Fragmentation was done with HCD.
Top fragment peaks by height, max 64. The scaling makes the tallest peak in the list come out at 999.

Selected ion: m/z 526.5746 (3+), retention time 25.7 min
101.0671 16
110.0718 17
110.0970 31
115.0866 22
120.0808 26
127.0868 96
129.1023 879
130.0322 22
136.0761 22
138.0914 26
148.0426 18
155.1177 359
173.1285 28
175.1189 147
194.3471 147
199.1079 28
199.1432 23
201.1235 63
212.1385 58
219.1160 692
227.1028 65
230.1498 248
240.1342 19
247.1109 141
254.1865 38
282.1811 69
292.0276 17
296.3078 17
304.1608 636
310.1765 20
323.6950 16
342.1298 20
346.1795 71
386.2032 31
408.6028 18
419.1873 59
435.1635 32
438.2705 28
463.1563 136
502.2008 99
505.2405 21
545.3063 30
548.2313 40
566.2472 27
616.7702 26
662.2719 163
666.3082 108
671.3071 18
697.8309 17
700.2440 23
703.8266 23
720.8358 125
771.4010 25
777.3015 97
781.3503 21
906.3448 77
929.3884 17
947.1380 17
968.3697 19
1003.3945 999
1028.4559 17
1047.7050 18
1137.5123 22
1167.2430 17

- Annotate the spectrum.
  y1 at 175.1189, y2 at 304.1608, y3 at 419.1873, y4 at 548.2313, y5 at 662.2719, y6 at 777.3015, y7 at 906.3448, y8 at 1003.3945, y8^2+ at 502.2008, y9^2+ at 566.2472, y10^2+ at 616.7702, y11^2+ at 666.3082, b2 at 247.1109, b3 at 346.1795, b3-CH4SO at 282.1811, a2 at 219.1160, prec-CH4SO^3+ at 505.2405, internal VT-CO at 173.1285, internal PE-CO at 199.1079, internal VV at 199.1432, internal VT at 201.1235, internal TK-H2O at 212.1385, internal PE at 227.1028, internal TK at 230.1498, internal PED at 342.1298, internal PEDNED at 700.2440

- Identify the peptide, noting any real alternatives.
  M[+15.9949]VVTKPEDNEDER, 0.99